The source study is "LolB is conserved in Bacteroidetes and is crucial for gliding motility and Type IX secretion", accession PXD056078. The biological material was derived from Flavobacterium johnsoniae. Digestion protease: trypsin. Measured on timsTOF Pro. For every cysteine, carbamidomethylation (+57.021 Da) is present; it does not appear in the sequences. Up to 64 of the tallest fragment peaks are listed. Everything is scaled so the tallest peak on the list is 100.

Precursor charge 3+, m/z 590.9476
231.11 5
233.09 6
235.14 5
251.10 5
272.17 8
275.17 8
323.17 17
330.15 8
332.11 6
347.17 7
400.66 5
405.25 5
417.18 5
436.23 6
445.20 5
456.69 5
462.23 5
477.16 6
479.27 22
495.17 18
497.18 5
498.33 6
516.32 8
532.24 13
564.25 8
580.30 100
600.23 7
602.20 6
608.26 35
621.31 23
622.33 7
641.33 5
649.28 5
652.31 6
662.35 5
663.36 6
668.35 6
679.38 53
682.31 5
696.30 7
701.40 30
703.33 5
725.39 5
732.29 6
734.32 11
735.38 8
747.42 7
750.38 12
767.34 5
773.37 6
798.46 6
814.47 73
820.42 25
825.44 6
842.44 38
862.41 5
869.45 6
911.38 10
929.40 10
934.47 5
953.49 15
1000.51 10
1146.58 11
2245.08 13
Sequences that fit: {"YDTDIYSAYVTFGQK": 0.99}
Mods: none | Precursor mass error: +3.5 ppm | Backbone bonds with an ion: 8 of 14 | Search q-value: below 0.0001 | Precursor neutral mass: 1769.821 Da
Peaks accounted for: 251.10 = a2+, 275.17 = y2+, 332.11 = internal-DTD, 462.23 = y4-NH3+, 477.16 = b4-H2O+, 479.27 = y4+, 495.17 = b4+, 580.30 = y5+, 608.26 = b5+, 662.35 = y6-NH3+, 679.38 = y6+, 842.44 = y7+, 911.38 = b8-H2O+, 929.40 = b8+, 1000.51 = y9+